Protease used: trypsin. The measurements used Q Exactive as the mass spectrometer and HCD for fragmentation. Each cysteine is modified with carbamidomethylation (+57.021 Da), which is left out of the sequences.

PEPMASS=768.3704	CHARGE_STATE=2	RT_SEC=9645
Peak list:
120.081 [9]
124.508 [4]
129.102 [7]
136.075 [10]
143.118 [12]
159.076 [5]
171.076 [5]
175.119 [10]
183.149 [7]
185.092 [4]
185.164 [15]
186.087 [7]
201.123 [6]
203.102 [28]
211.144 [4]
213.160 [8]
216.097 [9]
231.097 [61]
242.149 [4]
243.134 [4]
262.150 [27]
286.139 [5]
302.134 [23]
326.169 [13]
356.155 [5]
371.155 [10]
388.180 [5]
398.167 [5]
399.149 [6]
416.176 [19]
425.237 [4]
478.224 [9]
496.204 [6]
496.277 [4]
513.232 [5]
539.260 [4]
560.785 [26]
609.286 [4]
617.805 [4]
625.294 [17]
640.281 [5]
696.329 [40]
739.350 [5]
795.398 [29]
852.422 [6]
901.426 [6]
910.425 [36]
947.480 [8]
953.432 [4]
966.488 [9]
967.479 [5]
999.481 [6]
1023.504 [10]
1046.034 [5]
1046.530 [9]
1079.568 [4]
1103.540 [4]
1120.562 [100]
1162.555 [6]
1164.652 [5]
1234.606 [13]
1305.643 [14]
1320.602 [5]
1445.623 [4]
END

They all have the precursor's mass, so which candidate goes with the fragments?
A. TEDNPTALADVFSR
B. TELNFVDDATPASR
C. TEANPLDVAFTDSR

TEANPLDVAFTDSR, labeled C.

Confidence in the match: almost certain
Fragment annotation: {"120.08": "F immonium", "175.12": "y1", "183.15": "internal PL-CO", "186.09": "internal AN", "203.10": "a2", "211.14": "internal PL", "231.10": "b2", "262.15": "y2", "286.14": "internal DVA", "302.13": "b3", "326.17": "internal PLD", "388.18": "a4", "398.17": "b4-H2O", "399.15": "b4-NH3", "416.18": "b4", "425.24": "internal PLDV", "478.22": "y4", "496.20": "b5-NH3", "496.28": "internal PLDVA", "513.23": "b5", "560.79": "y10 2+", "609.29": "b6-NH3", "617.81": "y11 2+", "625.29": "y5", "696.33": "y6", "795.40": "y7", "910.43": "y8", "1023.50": "y9", "1103.54": "y10-NH3", "1120.56": "y10", "1234.61": "y11", "1305.64": "y12"}